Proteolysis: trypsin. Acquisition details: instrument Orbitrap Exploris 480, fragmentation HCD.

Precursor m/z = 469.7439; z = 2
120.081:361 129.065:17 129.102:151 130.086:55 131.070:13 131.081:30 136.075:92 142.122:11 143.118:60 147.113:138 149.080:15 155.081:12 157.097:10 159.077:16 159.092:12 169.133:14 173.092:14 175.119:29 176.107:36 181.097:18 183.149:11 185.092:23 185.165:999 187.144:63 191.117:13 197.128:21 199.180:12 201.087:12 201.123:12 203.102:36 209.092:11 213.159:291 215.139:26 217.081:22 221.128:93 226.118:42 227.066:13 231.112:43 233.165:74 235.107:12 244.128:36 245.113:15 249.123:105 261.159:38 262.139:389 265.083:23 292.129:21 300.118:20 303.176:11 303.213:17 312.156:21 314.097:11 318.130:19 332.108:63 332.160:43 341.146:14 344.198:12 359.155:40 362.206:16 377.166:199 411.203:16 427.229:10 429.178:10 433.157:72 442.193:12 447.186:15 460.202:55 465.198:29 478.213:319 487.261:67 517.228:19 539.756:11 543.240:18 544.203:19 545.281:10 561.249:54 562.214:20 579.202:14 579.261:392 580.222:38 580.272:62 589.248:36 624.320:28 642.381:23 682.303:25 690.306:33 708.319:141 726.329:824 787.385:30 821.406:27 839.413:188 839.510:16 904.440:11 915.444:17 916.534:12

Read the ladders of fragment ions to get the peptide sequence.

The precursor ion (m/z 469.7439, charge 2+) has a neutral mass of 937.473 Da.

Reading from the C-terminal end, the y series starts at water plus a proton (19.018):
y1 147.113: +128.095 = K
y2 262.139: +115.026 = D
y3 377.166: +115.027 = D
y4 478.213: +101.047 = T
y5 579.261: +101.048 = T
y6 726.329: +147.068 = F
y7 839.413: +113.084 = L/I
From the last y ion to the intact peptide (MH+): 99.07 = V

Calculated mass 937.476 Da; matched peptide VLFTTDDK. Telling L from I takes more than these masses.

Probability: 99%
Peak identities: imm F 120.08 | y(1)-18 129.10 | y(1)-17 130.09 | y(1) 147.11 | int TT-18 185.09 | a(2) 185.17 | int TT 203.10 | b(2) 213.16 | int TD 217.08 | int FT-28 221.13 | int FT-18 231.11 | int LF-28 233.17 | y(2)-18 244.13 | y(2)-17 245.11 | int FT 249.12 | int LF 261.16 | y(2) 262.14 | int TTD-18 300.12 | int TDD-18 314.10 | int TTD 318.13 | int TDD 332.11 | int LFT-18 344.20 | y(3)-18 359.16 | int LFT 362.21 | y(3) 377.17 | y(7)-18^2 411.20 | int TTDD 433.16 | y(4)-18 460.20 | int FTTD 465.20 | y(4) 478.21 | y(5)-18 561.25 | y(5) 579.26 | y(6)-18 708.32 | y(6) 726.33 | y(7)-18 821.41 | y(7) 839.41